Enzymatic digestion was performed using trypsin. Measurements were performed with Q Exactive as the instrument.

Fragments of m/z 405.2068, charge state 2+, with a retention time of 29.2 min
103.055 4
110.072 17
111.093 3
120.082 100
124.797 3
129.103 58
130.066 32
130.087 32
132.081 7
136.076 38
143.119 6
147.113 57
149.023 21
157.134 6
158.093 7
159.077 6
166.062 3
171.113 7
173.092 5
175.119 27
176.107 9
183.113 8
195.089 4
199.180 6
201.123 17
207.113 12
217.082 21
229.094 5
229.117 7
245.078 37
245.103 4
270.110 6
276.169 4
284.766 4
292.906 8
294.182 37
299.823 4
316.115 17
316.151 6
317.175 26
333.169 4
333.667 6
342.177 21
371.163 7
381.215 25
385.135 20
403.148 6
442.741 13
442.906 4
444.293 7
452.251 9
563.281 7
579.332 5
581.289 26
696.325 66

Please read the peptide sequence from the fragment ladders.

Converting the precursor at m/z 405.2068 (2+) to neutral mass gives 808.399 Da.

Stepping through the y ions from the C-terminus, beginning from water plus a proton (19.018):
y1 147.113: +128.095 = K
y2 294.182: +147.069 = F
y3 381.215: +87.033 = S
y4 452.251: +71.036 = A
y5 581.289: +129.038 = E
y6 696.325: +115.036 = D
The whole peptide (MH+) lies 113.08 above the last y ion, matching L/I

The assignment is IDEASFK, and calculation gives its mass as 808.397 Da. The steps do not tell L from I, so the letters chosen there are not shown by the ladders.

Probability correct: 99%
Ions assigned:
* 120.082 = imm. F
* 129.103 = y1-18
* 130.087 = y1-17
* 147.113 = y1
* 159.077 = AS internal
* 201.123 = a2
* 217.082 = DE-28 internal
* 229.117 = b2
* 245.078 = DE internal
* 276.169 = y2-18
* 294.182 = y2
* 316.115 = DEA internal
* 381.215 = y3
* 403.148 = DEAS internal
* 452.251 = y4
* 563.281 = y5-18
* 581.289 = y5
* 696.325 = y6